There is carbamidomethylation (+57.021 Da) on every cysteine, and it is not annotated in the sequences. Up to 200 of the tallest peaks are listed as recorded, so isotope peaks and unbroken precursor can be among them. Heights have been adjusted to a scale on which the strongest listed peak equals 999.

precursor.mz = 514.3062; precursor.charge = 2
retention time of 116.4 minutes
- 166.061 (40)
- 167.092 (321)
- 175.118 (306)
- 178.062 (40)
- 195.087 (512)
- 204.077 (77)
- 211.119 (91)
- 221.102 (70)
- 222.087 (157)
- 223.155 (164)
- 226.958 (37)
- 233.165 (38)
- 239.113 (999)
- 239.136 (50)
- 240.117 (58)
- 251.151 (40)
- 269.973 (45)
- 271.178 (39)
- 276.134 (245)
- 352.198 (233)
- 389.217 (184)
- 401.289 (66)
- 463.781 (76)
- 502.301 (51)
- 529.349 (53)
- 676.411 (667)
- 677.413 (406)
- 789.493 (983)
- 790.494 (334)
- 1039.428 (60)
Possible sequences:
  THIFQLLR	0.99
Calculated monoisotopic mass: 1026.5974 Da
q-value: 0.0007
Neutral mass: 1026.598 Da
Termini: one end was not made by the enzyme
Order not fixed by the main ion series: none
Annotated peaks:
y1+: 175.118
a2+: 211.119
b2-H2O+: 221.102
int HI-CO: 223.155
b2+: 239.113
b2+ isotope: 240.117
int HI: 251.151
y2-NH3+: 271.178
int FQ: 276.134
b3+: 352.198
int IFQ: 389.217
y3+: 401.289
y7++: 463.781
int IFQL: 502.301
y4+: 529.349
y5+: 676.411
y5+ isotope: 677.413
y6+: 789.493
y6+ isotope: 790.494

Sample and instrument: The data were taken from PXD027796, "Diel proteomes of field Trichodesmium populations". Proteins were cut into peptides with trypsin. Run on Q Exactive HF.